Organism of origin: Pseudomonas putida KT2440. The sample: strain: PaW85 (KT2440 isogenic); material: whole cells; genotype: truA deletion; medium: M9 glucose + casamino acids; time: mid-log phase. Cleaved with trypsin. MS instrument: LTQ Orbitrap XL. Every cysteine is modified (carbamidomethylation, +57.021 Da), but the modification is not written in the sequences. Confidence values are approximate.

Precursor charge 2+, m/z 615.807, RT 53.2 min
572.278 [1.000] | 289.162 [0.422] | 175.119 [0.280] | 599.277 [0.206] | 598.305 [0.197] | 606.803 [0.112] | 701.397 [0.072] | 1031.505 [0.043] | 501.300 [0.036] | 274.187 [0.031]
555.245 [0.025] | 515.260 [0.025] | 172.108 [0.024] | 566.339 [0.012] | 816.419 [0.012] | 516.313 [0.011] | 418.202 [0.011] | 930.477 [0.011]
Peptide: QATNDGQLEVR
P(correct): 99%
Mods: none
Calculated mass: 1229.6000 Da
Protein match: Uncharacterized protein (PP_1135, Q88NS0)
Species: Pseudomonas putida
Observed mass: 1229.599 Da
Residues the ladder does not order: Q1-A2, T3-N4, G6-Q7, L8-E9
Explained peaks:
mz,ion
175.12,y1
606.80,p-H2O 2+
701.40,y6
1031.51,y9
274.19,y2
172.11,a2
816.42,y7
516.31,y4